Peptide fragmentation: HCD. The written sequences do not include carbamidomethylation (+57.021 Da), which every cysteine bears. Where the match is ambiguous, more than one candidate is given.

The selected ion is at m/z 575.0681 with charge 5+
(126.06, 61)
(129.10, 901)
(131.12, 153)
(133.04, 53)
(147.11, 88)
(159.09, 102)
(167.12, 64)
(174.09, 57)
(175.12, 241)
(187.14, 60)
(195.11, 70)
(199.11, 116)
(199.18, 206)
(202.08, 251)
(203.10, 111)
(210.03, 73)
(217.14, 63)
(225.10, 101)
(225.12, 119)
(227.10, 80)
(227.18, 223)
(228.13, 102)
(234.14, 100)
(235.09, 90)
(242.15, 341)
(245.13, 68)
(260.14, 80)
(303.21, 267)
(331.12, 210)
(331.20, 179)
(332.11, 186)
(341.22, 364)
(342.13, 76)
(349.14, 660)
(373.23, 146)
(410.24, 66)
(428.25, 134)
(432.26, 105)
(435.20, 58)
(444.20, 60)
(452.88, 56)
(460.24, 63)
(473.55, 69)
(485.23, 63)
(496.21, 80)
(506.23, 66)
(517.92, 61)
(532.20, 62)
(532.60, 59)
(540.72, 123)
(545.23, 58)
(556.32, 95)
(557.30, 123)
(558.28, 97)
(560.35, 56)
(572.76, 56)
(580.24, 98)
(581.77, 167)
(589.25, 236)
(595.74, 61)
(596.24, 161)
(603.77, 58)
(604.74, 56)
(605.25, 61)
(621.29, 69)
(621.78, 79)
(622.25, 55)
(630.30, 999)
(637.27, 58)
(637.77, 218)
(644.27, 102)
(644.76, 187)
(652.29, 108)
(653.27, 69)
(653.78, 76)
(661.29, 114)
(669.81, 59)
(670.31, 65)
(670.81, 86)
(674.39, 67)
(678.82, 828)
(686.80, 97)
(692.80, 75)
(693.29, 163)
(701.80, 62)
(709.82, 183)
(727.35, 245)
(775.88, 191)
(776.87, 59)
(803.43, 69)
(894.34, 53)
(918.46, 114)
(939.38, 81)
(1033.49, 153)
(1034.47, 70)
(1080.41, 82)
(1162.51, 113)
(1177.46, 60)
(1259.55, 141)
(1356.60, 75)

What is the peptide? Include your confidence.
- IQWCTHHKDDPPPPEDDENKEKR	high

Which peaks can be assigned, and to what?
133.04 (imm(C(cam))) | 159.09 (imm(W)) | 175.12 (y1) | 225.12 (b2-17) | 242.15 (b2) | 303.21 (y2) | 342.13 (internal PED) | 432.26 (y3) | 452.88 (y11^3) | 473.55 (b11^3) | 485.23 (y12^3) | 496.21 (internal HKDD) | 560.35 (y4) | 572.76 (y9-18^2) | 581.77 (y9^2) | 603.77 (b9^2) | 621.29 (y10-18^2) | 621.78 (y10-17^2) | 630.30 (y10^2) | 652.29 (b10-18^2) | 661.29 (b10^2) | 669.81 (y11-18^2) | 670.31 (y11-17^2) | 670.81 (y11-17^2 13C) | 674.39 (y5) | 678.82 (y11^2) | 709.82 (b11^2) | 727.35 (y12^2) | 775.88 (y13^2) | 803.43 (y6) | 918.46 (y7) | 1033.49 (y8)